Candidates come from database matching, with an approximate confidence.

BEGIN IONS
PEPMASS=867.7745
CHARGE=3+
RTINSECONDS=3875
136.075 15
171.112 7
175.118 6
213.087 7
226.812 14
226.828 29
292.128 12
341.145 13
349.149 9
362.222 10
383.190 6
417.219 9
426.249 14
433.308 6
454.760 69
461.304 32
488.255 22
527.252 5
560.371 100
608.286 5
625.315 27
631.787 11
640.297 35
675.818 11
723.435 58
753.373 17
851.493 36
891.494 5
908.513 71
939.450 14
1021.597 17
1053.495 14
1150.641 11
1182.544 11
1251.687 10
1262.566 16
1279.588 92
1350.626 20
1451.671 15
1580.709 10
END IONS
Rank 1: [TMTpro]-GVVYQGLETAPENWQHAQNR
Reliability: 99%
Modifications: a TMTpro tag on the N-terminus
Formula: C108[13C]7H174N32[15N]2O35
Precursor mass error: -1.5 ppm
Cleavages seen: 17 of 19
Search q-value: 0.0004
Stretches of unproven order: G1-V2, Q18-N19
Peak assignments:
m/z 560.371: b3
m/z 1279.588: y10
m/z 908.513: b6
m/z 723.435: b4
m/z 851.493: b5
m/z 640.297: y10 2+
m/z 461.304: b2
m/z 625.315: y5
m/z 488.255: y4
m/z 1350.626: y11
m/z 1021.597: b7
m/z 753.373: y6
m/z 1262.566: y10-NH3
m/z 1451.671: y12
m/z 136.075: imm(Y)
m/z 939.450: y7
m/z 1053.495: y8
m/z 341.145: int. PEN
m/z 292.128: int. YQ
m/z 1150.641: b8
m/z 675.818: y11 2+
m/z 631.787: y10-NH3 2+
m/z 1182.544: y9
m/z 1251.687: b9
m/z 1580.709: y13
m/z 349.149: int. YQG
m/z 417.219: y3
m/z 171.112: int. GL
m/z 433.308: a2
m/z 175.118: y1
m/z 608.286: y5-NH3
m/z 891.494: b6-NH3
m/z 527.252: y8 2+

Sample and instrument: The digest was prepared with trypsin. Recorded on Orbitrap Fusion Lumos.